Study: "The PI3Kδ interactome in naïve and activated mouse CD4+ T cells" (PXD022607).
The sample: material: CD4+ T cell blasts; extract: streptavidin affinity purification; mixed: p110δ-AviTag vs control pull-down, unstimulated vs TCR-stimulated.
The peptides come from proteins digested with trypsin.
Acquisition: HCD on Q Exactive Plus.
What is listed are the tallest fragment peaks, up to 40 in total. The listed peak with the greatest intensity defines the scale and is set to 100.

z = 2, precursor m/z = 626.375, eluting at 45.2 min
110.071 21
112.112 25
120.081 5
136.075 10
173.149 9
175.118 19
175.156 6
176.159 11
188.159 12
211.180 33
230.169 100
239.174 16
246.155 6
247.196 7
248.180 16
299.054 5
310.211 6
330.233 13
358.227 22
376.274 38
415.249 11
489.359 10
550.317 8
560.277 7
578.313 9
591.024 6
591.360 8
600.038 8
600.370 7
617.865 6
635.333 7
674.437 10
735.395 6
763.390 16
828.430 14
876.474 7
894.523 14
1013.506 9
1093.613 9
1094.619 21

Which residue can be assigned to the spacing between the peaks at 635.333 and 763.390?
Between the peaks lies a gap of 128.057, matching glutamine (Q), for which the residue mass is 128.059.

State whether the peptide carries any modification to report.
Yes; a TMT 6/10/11-plex tag on the N-terminus and a TMT 6/10/11-plex tag on K7.

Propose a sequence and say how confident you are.
[+229.1629]-QGYGQIK[+229.1629], probability 99%

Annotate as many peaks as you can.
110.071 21 n/a
112.112 25 n/a
120.081 5 n/a
136.075 10 imm(Y)
173.149 9 n/a
175.118 19 n/a
175.156 6 n/a
176.159 11 n/a
188.159 12 n/a
211.180 33 n/a
230.169 100 tag ion
239.174 16 n/a
246.155 6 n/a
247.196 7 n/a
248.180 16 n/a
299.054 5 n/a
310.211 6 n/a
330.233 13 a1
358.227 22 b1
376.274 38 y1
415.249 11 b2
489.359 10 y2
550.317 8 a3
560.277 7 n/a
578.313 9 b3
591.024 6 n/a
591.360 8 n/a
600.038 8 n/a
600.370 7 n/a
617.865 6 parent-NH3^2
635.333 7 b4
674.437 10 y4
735.395 6 a5
763.390 16 b5
828.430 14 n/a
876.474 7 b6
894.523 14 y6
1013.506 9 n/a
1093.613 9 n/a
1094.619 21 n/a

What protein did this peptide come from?
Inositol 1,4,5-trisphosphate receptor-interacting protein (Itprip, Q3TNL8), residues 237 to 243.

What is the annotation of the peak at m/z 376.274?
For m/z 376.274, the assignment is y1: the last residue (K), charge 1+.

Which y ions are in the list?
y1, y2, y4 and y6.